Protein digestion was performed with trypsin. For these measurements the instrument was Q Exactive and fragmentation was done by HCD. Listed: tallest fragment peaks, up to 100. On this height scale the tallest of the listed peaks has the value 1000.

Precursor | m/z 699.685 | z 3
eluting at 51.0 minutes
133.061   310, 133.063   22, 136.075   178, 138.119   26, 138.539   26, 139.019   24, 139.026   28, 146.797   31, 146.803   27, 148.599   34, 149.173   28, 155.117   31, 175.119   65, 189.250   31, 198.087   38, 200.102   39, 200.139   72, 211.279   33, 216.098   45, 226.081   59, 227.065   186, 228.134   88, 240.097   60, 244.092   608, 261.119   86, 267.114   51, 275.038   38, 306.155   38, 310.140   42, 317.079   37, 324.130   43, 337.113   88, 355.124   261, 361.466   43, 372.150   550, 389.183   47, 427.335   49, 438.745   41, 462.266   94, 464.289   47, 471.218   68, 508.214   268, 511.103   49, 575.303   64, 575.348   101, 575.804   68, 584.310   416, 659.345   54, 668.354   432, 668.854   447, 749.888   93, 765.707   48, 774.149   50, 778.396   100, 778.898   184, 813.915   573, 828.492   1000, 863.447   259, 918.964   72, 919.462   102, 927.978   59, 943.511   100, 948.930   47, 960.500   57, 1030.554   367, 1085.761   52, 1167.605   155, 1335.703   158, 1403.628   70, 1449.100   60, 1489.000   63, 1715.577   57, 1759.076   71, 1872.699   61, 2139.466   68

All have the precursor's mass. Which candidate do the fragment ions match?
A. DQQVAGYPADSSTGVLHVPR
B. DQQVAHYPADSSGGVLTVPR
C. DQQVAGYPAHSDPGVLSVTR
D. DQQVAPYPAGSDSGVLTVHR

Selected: C, DQQVAGYPAHSDPGVLSVTR. Looking at matched b and y ions, we get 12 for A, 7 for B, 17 for C and 7 for D.

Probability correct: 0.99
Peaks accounted for: y8 828.49 | b2 244.09 | y16^2 813.92 | b3 372.15 | y13^2 M+1 668.85 | y13^2 668.35 | y11^2 584.31 | y10 1030.55 | int. PAHSD 508.21 | b3-NH3 355.12 | y17^2 863.45 | b2-NH3 227.07 | y15^2 M+1 778.90 | imm Y 136.08 | y13 1335.70 | y11 1167.61 | y18-NH3^2 M+1 919.46 | y5 575.35 | y15^2 778.40 | y9 943.51 | y4 462.27 | y14^2 749.89 | int. QV 228.13 | int. QV-CO 200.14 | y18-NH3^2 918.96 | y11-H2O^2 M+1 575.80 | b4 471.22 | y1 175.12 | y11-H2O^2 575.30 | b2-H2O 226.08 | y13-H2O^2 659.35 | int. AGYP 389.18 | a2 216.10 | int. PAH 306.16